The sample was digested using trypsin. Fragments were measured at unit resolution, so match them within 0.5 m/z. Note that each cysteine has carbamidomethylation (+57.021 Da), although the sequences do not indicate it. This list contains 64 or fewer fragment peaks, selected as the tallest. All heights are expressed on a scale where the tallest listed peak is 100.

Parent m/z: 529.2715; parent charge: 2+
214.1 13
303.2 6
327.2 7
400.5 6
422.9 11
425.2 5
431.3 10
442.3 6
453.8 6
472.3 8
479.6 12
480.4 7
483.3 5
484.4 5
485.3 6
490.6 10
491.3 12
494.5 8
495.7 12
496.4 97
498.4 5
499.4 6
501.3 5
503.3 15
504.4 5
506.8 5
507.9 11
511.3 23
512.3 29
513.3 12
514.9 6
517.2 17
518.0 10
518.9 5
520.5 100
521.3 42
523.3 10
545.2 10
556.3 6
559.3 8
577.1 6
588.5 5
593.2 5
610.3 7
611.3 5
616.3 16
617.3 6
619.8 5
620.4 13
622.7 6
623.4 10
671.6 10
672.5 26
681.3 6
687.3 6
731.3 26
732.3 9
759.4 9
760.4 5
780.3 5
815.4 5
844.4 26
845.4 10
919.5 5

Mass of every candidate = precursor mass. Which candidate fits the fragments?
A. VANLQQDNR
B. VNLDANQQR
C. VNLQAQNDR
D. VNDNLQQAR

It's B: VNLDANQQR. Match counts for b and y ions: 1 for A, 12 for B, 6 for C and 5 for D.

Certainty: 0.99
Identified fragments: y2 (303.2) | y3 (431.3) | y4 (545.2) | y5 (616.3) | y6 (731.3) | y7 (844.4) | y7(2+) (422.9) | y8(2+) (479.6) | b2 (214.1) | b3 (327.2) | b4 (442.3) | b4-17 (425.2) | b6-17 (610.3) | a5 (485.3) | precursor-18(2+) (520.5) | y5 M+1 (617.3) | y6 M+1 (732.3) | y7 M+1 (845.4)